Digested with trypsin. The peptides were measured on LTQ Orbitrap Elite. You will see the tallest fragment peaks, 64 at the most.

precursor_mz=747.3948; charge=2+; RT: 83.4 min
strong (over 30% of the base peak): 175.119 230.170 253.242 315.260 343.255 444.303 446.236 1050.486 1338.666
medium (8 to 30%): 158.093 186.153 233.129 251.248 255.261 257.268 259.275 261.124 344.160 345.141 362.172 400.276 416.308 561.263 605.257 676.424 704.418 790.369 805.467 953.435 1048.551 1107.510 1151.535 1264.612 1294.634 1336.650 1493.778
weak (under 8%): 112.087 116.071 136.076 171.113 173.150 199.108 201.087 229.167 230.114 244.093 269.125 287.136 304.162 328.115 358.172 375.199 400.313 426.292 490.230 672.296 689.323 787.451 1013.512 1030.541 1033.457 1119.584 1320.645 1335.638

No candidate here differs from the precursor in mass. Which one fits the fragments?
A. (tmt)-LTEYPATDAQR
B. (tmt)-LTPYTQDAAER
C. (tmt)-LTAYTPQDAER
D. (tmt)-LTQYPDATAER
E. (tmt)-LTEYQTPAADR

Choice B ((tmt)-LTPYTQDAAER).

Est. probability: 0.99
Ion assignments:
230.170	intact tag
446.236	y4
343.255	b1
175.119	y1
1050.486	y9
315.260	a1
444.303	b2
1493.778	precursor
704.418	b4
1048.551	b7
605.257	internal PYTQD
362.172	internal TPY
416.308	a2
1151.535	y10
805.467	b5
790.369	y7
953.435	y8
345.141	internal TQD
233.129	internal PY-28
676.424	a4
261.124	internal PY
344.160	internal TPY-18
561.263	y5
158.093	y1-17
287.136	y2-17
136.076	imm(Y)
689.323	y6
375.199	y3
244.093	internal QD
230.114	internal TQ
490.230	internal PYTQ
1033.457	y9-17
112.087	imm(R-17)
787.451	b5-18
304.162	y2
358.172	y3-17
426.292	b2-18
672.296	y6-17
201.087	internal AE
1030.541	b7-18
199.108	internal TP
171.113	internal TP-28
1119.584	b8